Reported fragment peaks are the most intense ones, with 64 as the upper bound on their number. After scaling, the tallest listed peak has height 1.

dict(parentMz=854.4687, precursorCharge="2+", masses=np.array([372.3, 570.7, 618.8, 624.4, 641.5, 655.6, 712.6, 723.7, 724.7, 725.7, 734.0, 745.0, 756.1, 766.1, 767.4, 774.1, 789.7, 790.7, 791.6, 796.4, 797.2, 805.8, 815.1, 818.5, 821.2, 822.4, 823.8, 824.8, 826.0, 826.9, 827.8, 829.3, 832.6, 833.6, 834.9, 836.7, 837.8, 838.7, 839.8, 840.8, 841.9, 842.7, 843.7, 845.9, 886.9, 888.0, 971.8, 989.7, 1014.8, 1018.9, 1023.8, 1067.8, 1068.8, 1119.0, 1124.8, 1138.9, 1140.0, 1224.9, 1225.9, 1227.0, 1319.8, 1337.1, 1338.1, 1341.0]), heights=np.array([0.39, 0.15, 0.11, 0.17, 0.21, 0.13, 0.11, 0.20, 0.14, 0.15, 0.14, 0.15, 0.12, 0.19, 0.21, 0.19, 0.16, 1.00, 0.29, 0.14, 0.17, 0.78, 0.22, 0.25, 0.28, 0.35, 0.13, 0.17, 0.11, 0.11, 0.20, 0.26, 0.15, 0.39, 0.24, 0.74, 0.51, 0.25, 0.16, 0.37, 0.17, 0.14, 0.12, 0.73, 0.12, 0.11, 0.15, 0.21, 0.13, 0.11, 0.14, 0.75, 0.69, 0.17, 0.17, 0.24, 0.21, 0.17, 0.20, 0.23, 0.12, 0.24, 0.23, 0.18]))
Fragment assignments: 372.3 y3 | 655.6 y6 | 1067.8 y10 | 1138.9 y11 | 1225.9 y12 | 641.5 b7 | 1124.8 b12 | 624.4 b7-NH3 | 845.9 p-H2O++ | 1140.0 y11 M+1
Match: VPATNSAPSEVAVLPQK
Estimated probability: 0.90
Also possible: none close
Modifications: none | Formula: C75H126N20O25 | Mass error: +1.5 ppm | Bonds covered: 6 of 16 | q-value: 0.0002 | Measured neutral mass: 1706.923 Da

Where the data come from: The sample comes from Selaginella moellendorffii. Sample conditions: run type: fraction series; material: green tissue; extract: native protein extract, size exclusion chromatography; fraction: SEC fraction 06. Protein digestion was performed with trypsin. Recorded on Orbitrap Fusion Lumos. Fragment m/z values are accurate only to about 0.5.